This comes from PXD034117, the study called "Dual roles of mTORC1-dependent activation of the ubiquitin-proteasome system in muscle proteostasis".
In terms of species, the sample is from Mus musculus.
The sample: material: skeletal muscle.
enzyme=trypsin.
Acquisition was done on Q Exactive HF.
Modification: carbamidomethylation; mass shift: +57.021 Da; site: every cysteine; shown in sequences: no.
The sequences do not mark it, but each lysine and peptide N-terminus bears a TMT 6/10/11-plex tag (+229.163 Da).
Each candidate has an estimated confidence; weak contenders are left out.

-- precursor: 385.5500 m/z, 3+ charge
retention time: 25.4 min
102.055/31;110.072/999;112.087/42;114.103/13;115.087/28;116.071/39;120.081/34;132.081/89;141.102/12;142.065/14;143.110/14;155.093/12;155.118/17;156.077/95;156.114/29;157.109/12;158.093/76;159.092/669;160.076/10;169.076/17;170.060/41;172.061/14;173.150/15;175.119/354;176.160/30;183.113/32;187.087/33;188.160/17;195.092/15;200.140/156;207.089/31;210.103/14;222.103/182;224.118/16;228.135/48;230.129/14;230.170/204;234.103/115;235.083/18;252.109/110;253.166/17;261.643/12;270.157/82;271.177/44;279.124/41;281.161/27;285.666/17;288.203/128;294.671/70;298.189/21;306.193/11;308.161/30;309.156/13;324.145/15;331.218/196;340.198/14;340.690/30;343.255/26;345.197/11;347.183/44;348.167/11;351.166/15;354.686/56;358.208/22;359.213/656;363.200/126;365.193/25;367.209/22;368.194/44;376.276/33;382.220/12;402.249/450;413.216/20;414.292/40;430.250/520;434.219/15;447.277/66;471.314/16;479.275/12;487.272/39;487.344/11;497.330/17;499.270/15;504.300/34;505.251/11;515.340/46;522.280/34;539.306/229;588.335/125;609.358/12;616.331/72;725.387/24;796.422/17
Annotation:
- imm E, 102.055
- imm H, 110.072
- imm R-NH3, 112.087
- y1-H2O, 157.109
- y1-NH3, 158.093
- imm W, 159.092
- y1, 175.119
- int NL-CO, 200.140
- int NL, 228.135
- cleaved tag, 230.170
- int HN, 252.109
- y4-NH3++, 261.643
- y4++, 270.157
- y2-NH3, 271.177
- y2, 288.203
- int WH, 324.145
- a1, 331.218
- y5-NH3++, 354.686
- b1, 359.213
- y5++, 363.200
- int HNL, 365.193
- b4-H2O++, 368.194
- y3, 402.249
- b2, 430.250
- b5++, 434.219
- y4-NH3, 522.280
- y4, 539.306
- a3, 588.335
- b3, 616.331
- y5, 725.387
- y6, 796.422
Potential peptides: {"EAWHNLR": "almost certain"}
Modified residues: only the fixed ones; Formula: C49[13C]4H80N15[15N]O13; Theoretical neutral mass: 1153.6195 Da; Precursor error: +7.5 ppm; Cleavages seen: 6 of 6; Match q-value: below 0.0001; Protein's organism: Mus musculus; Neutral mass: 1153.628 Da; Order not shown by the fragments: none